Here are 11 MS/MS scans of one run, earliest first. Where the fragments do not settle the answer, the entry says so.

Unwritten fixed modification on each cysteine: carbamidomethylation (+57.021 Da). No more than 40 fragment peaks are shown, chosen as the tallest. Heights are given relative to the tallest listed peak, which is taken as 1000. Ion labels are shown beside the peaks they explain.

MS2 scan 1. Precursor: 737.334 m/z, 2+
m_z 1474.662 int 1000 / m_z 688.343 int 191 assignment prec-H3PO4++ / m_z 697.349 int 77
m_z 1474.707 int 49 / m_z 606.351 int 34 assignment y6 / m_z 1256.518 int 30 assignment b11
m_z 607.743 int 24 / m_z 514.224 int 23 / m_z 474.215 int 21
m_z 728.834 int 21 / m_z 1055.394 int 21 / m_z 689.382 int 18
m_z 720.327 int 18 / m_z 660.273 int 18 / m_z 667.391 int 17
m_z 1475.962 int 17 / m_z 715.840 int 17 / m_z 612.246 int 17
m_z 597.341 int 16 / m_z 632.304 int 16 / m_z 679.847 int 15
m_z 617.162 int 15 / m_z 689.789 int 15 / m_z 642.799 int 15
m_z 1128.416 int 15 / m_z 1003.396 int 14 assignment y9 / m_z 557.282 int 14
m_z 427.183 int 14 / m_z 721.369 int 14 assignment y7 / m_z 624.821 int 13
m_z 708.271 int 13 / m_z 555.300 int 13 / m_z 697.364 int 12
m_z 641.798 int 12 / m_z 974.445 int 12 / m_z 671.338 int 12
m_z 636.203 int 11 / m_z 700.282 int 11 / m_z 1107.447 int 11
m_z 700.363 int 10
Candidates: {"LNRSDS[+79.9663]DSSTLAK": "75%", "LNRS[+79.9663]DSDSSTLAK": "10%"}
The doubt is over which residue is modified.
Neutral mass: 1472.653 Da

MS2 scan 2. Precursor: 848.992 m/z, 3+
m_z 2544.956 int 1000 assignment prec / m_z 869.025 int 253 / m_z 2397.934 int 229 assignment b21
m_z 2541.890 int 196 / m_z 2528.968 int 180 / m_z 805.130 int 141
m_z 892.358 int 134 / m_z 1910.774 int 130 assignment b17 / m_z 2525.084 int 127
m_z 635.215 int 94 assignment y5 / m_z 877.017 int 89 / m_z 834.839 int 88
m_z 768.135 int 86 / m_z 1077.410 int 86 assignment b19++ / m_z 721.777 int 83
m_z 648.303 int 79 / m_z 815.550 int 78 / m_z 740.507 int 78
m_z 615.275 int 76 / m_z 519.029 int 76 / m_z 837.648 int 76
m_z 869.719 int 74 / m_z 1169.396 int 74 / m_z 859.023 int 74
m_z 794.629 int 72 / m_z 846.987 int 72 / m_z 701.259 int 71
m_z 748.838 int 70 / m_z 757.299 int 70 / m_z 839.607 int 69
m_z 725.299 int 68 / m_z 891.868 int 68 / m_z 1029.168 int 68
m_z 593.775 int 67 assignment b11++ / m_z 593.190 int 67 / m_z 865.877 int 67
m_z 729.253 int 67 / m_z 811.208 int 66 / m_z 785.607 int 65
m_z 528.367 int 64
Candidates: {"ADRLEGDRSEGS[+79.9663]GQENENEDEE": "55%"}
Neutral mass: 2543.954 Da

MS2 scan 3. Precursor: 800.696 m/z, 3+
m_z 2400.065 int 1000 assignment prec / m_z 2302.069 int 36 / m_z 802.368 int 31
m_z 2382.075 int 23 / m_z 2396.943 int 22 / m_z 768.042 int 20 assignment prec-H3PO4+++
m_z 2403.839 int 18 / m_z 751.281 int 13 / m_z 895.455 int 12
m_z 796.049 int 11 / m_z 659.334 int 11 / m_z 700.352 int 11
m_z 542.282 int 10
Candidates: {"DKTESVTSGPMSPEGSPSKS[+79.9663]PSK": "20%", "DKTESVTSGPMSPEGS[+79.9663]PSKSPSK": "15%", "DKTESVTSGPMS[+79.9663]PEGSPSKSPSK": "10%", "DKTESVTSGPMSPEGSPSKSPS[+79.9663]K": "5%"}
The doubt is over which residue is modified.
Neutral mass: 2399.066 Da

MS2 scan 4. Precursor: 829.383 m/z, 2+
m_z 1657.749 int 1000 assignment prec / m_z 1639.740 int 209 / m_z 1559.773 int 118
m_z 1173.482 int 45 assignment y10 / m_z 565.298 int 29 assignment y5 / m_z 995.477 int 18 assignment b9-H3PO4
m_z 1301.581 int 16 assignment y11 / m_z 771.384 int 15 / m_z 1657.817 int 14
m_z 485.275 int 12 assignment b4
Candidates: {"ENIKPNETS[+79.9663]PSFSK": "50%", "ENIKPNET[+79.9663]SPSFSK": "5%"}
The doubt is over which residue is modified.
Neutral mass: 1656.751 Da

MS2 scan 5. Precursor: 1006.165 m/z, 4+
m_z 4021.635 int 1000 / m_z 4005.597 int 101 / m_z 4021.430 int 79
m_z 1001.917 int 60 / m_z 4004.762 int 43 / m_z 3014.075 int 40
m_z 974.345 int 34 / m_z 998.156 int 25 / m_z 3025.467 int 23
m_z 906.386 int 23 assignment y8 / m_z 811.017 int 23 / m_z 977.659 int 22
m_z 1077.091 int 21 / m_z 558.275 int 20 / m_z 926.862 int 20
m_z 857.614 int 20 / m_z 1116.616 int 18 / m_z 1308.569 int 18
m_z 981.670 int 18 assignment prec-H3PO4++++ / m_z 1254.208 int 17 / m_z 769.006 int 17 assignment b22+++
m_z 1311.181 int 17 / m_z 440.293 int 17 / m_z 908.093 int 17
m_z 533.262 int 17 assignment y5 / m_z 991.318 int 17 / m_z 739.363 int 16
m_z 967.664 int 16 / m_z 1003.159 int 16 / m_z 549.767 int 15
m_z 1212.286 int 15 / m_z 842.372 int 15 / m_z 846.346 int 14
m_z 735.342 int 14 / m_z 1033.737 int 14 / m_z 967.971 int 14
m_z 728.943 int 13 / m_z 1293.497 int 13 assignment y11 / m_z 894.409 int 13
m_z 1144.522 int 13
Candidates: {"QGEDLAHVQHPTGAGPHAQEEDS[+79.9663]QEEEEEDEEAASR": "45%", "QGEDLAHVQHPT[+79.9663]GAGPHAQEEDSQEEEEEDEEAASR": "15%"}
The doubt is over which residue is modified.
Neutral mass: 4020.631 Da

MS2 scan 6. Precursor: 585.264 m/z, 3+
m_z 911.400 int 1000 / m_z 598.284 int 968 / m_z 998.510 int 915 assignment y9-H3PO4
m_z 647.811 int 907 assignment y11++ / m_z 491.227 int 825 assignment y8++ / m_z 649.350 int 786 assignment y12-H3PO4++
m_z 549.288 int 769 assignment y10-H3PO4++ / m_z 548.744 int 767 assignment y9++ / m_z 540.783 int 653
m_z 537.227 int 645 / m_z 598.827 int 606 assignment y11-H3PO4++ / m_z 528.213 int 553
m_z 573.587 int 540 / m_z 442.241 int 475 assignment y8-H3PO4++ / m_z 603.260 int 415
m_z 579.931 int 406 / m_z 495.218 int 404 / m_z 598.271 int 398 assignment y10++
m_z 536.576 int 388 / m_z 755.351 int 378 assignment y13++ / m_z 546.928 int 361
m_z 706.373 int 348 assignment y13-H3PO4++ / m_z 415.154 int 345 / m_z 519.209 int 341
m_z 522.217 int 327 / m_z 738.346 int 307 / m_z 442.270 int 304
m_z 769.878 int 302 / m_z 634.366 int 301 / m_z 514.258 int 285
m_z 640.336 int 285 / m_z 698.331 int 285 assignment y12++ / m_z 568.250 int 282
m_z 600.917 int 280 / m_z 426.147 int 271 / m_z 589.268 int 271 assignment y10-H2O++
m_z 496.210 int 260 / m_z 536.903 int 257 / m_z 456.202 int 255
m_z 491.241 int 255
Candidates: {"EDNTVVDIGSS[+79.9663]PERR": "75%", "EDNTVVDIGS[+79.9663]SPERR": "15%"}
The doubt is over which residue is modified.
Neutral mass: 1752.770 Da

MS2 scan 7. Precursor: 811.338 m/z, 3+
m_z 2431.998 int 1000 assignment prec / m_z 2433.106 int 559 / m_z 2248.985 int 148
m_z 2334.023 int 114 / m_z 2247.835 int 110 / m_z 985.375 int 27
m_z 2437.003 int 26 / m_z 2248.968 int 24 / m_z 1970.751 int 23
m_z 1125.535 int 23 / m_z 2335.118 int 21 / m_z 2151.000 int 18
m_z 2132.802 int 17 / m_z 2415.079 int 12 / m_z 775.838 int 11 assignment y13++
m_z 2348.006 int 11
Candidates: {"RES[+79.9663]VASGDDRAEEDMDEAIEK": "30%", "RESVAS[+79.9663]GDDRAEEDMDEAIEK": "30%"}
The doubt is over which residue is modified.
Neutral mass: 2430.992 Da

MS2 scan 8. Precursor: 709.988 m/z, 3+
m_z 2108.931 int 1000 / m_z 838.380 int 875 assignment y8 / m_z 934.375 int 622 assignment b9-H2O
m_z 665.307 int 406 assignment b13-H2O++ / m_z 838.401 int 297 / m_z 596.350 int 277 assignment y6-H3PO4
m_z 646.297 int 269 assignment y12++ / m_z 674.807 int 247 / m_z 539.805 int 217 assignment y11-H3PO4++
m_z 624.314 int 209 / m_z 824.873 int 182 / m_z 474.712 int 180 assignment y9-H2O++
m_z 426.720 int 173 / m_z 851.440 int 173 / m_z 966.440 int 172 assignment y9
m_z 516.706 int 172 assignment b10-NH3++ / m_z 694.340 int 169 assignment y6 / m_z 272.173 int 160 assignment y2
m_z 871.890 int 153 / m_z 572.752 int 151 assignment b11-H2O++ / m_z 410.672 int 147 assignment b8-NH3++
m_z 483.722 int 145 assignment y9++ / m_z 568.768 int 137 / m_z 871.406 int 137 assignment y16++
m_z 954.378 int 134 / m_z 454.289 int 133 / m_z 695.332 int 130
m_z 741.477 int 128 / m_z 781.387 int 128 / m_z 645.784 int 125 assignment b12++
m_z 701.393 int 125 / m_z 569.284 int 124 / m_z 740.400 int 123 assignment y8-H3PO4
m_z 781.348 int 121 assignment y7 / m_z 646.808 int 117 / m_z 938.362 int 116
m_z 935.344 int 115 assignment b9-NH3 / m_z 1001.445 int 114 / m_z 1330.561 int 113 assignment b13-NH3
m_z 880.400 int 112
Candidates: {"QGSNPHESDPLQGSAALS[+79.9663]PR": "90%"}
Backbone bonds with an ion: 7 of 19; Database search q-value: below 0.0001; Neutral mass: 2126.942 Da

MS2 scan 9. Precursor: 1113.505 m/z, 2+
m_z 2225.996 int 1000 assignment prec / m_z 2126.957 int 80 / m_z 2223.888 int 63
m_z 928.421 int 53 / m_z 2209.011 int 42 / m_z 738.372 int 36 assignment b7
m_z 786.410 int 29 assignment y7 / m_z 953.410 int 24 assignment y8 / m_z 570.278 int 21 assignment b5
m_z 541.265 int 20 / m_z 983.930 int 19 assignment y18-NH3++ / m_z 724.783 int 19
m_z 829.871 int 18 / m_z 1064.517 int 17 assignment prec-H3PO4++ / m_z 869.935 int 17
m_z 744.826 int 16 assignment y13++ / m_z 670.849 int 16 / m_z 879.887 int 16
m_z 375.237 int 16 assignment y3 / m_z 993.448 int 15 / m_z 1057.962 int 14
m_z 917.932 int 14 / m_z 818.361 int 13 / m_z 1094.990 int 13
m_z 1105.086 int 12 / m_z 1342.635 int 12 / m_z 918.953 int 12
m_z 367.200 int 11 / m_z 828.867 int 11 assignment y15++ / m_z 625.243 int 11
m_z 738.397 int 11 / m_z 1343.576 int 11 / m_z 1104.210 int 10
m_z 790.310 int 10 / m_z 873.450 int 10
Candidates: {"LEEPTPAPSTSYS[+79.9663]PQADSLR": "60%", "LEEPTPAPSTS[+79.9663]YSPQADSLR": "15%", "LEEPTPAPS[+79.9663]TSYSPQADSLR": "10%", "LEEPTPAPST[+79.9663]SYSPQADSLR": "5%"}
The doubt is over which residue is modified.
Neutral mass: 2224.995 Da

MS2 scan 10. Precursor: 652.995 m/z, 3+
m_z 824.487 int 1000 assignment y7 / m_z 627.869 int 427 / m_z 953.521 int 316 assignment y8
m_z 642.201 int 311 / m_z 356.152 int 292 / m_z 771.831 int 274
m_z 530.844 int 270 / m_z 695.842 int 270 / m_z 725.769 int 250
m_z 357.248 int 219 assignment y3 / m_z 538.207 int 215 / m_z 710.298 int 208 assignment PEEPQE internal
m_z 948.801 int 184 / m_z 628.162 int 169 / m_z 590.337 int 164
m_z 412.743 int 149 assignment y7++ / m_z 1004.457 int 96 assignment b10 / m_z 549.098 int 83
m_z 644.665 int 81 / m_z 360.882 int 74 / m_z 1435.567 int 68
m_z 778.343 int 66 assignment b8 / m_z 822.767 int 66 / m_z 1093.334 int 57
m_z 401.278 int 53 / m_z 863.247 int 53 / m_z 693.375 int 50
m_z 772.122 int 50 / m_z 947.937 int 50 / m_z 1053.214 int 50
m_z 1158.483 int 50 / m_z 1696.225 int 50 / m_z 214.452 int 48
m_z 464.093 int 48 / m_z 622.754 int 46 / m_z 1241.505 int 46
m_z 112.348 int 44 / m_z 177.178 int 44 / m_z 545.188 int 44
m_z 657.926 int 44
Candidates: {"SKS[+79.9663]PGLGAPEEPQEIPLK": "30%", "S[+79.9663]KSPGLGAPEEPQEIPLK": "30%"}
The doubt is over which residue is modified.
Neutral mass: 1955.963 Da

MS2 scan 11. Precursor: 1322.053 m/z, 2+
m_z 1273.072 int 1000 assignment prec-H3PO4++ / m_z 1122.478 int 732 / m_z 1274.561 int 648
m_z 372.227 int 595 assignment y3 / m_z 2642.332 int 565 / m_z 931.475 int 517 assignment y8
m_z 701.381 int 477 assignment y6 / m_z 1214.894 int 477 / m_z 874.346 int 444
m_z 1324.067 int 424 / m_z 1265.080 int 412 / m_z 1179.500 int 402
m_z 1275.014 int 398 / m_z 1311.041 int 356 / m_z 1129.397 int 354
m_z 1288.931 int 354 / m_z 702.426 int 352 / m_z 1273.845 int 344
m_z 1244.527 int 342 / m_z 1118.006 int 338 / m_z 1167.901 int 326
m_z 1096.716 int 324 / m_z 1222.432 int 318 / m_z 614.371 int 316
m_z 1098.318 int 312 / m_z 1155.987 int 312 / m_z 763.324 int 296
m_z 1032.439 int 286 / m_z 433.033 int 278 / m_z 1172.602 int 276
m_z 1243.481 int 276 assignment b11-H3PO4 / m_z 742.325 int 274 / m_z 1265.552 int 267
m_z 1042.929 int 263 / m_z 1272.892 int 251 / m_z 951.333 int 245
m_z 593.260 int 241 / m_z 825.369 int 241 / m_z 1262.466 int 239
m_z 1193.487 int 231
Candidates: {"T[+79.9663]AVQY[+79.9663]IESSDSEEIETSELPQK": "10%", "T[+79.9663]AVQYIESSDS[+79.9663]EEIETSELPQK": "10%", "TAVQYIES[+79.9663]SDS[+79.9663]EEIETSELPQK": "5%", "TAVQY[+79.9663]IESSDS[+79.9663]EEIETSELPQK": "5%"}
The doubt is over which residue is modified.
Neutral mass: 2642.091 Da

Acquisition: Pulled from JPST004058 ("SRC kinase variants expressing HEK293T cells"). The sample was taken from Homo sapiens. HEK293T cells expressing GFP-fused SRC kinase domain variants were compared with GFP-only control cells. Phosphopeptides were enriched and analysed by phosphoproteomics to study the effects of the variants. Recorded for this sample: strain: HEK293T; material: cell lysate; extract: TiO2 phosphopeptide enrichment; genotype: GFP only (control). The digesting enzyme was trypsin.